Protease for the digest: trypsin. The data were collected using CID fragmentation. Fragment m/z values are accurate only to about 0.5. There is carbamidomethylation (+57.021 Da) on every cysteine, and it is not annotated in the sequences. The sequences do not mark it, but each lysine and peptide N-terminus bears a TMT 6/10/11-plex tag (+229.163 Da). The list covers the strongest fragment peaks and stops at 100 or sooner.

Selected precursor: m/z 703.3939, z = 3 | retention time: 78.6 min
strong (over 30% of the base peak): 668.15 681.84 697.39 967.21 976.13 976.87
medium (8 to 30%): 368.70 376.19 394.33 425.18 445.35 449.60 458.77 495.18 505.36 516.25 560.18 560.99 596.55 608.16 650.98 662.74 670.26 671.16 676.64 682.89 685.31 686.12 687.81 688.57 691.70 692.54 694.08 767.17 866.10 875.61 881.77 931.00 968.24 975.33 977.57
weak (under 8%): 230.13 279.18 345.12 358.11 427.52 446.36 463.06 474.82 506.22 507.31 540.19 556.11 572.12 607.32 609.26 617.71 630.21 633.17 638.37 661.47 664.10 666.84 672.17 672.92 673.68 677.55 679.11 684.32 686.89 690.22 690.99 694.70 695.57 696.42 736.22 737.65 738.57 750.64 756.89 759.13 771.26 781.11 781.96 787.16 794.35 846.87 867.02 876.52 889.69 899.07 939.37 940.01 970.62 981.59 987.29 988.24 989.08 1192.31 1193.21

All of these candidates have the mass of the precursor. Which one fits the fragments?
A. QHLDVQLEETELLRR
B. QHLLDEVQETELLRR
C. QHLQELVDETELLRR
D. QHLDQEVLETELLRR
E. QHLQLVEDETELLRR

Answer E: QHLQLVEDETELLRR. Count of matched b and y ions: 15 for A, 17 for B, 19 for C, 16 for D and 21 for E.

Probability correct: 99%
Fragment assignments:
358.11 b1
368.70 b4++
394.33 y6++
425.18 b5++
458.77 y7++
495.18 b2
516.25 y8++
661.47 b9++
697.39 precursor-H2O+++
967.21 b14++